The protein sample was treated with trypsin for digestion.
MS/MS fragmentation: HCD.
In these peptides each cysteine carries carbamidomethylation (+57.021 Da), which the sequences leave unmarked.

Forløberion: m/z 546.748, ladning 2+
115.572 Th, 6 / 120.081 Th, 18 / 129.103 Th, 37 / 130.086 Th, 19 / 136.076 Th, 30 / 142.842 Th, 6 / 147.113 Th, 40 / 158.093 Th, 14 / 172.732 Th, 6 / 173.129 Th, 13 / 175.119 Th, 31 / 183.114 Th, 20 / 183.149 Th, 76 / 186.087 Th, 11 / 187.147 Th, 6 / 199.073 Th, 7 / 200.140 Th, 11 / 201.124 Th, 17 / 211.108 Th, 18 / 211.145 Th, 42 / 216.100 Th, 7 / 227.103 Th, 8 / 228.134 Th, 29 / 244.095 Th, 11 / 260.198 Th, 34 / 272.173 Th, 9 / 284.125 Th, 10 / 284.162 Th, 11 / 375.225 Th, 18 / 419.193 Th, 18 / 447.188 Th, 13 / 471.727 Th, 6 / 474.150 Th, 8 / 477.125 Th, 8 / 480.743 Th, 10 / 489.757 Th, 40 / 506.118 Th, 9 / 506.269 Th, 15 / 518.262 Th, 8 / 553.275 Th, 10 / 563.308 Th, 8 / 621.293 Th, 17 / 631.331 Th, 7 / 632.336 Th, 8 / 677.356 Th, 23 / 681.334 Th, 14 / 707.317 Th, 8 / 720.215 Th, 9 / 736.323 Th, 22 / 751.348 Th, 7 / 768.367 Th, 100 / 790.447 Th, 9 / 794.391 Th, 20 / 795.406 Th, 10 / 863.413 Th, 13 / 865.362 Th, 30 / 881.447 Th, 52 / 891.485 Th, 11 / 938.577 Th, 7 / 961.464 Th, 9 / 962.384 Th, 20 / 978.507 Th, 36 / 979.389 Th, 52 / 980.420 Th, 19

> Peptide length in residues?
Peptide length = 9 residues.

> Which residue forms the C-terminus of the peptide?
Lysine, written K.

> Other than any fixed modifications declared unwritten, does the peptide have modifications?
No.

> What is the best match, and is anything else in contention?
INEDDMDIK, probability 99%

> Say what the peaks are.
147.113 (y1) | 129.103 (y1-H2O) | 260.198 (y2) | 865.362 (y7) | 228.134 (b2) | 736.323 (y6) | 962.384 (y8-NH3) | 130.086 (y1-NH3) | 375.225 (y3) | 211.108 (b2-NH3) | 621.293 (y5) | 506.269 (y4) | 200.140 (a2) | 474.150 (internal NEDD)

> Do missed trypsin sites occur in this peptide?
None.